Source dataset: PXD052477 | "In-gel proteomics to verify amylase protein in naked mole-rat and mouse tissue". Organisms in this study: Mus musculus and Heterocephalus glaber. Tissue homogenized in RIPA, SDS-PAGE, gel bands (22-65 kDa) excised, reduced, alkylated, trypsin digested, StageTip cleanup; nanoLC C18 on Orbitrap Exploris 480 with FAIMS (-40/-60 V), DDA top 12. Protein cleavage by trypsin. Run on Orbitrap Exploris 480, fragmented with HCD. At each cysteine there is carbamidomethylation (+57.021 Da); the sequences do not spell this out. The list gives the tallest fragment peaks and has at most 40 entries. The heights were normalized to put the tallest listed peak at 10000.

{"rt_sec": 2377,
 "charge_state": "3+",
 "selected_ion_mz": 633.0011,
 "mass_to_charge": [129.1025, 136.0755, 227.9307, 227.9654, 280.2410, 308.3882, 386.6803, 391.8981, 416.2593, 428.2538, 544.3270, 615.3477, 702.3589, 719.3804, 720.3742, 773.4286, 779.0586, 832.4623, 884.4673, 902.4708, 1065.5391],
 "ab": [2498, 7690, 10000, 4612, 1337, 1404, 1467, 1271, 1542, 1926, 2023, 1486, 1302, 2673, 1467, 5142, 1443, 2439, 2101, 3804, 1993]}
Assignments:
416.2593: y3 +IQR
544.3270: y4 +Q
615.3477: y5 +A
773.4286: y7 +GT
902.4708: y8 +E
1065.5391: y9 +Y
428.2538: b4
719.3804: b6 +YQ
832.4623: b7 +I
884.4673: y8-H2O
702.3589: b6-NH3
136.0755: immonium Y
Proposed peptides:
- DAKIYQIYEGTAQIQR (0.99)
Chemical formula: C84H133N23O27
Precursor mass error: +3.9 ppm
Matched intensity: 57%
Cleavages seen: 8 of 15
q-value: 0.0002
Precursor neutral mass: 1895.981 Da
Stretches of unproven order: D1-I4, Y5-Q6, G10-T11, I14-R16